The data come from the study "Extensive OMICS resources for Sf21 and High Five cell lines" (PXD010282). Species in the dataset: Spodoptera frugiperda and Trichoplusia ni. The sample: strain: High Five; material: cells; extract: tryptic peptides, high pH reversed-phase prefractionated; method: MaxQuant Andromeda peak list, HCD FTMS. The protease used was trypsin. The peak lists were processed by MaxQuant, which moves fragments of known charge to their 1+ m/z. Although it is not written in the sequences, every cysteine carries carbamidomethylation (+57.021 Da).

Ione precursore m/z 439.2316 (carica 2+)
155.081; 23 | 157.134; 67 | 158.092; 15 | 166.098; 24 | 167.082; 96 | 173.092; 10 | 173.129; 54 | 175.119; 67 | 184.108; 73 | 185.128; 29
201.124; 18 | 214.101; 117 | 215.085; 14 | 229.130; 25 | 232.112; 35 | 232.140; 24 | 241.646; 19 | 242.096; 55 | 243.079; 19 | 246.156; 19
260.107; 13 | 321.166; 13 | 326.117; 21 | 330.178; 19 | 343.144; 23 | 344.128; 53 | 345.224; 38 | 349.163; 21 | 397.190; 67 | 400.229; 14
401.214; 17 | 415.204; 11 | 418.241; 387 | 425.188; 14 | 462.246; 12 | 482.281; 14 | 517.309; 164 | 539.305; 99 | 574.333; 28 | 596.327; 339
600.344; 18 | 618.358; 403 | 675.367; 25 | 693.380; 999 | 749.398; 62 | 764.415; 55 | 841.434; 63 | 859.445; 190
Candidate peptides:
  QMTVATAR (99%)
Theoretical neutral mass: 876.4487 Da | Precursor mass error: -0.1 ppm | Explained intensity: 35% | Bond coverage: 6 of 7 | Order not shown by the fragments: A5-T6
Annotated peaks: [(175.12, "y1+"), (246.16, "y2+"), (418.24, "y4+"), (517.31, "y5+"), (618.36, "y6+"), (749.40, "y7+"), (260.11, "b2+"), (158.09, "y1-NH3+"), (229.13, "y2-NH3+"), (330.18, "y3-NH3+"), (400.23, "y4-H2O+"), (401.21, "y4-NH3+"), (600.34, "y6-H2O+"), (242.10, "b2-H2O+"), (243.08, "b2-NH3+"), (343.14, "b3-H2O+"), (344.13, "b3-NH3+"), (232.11, "a2+")]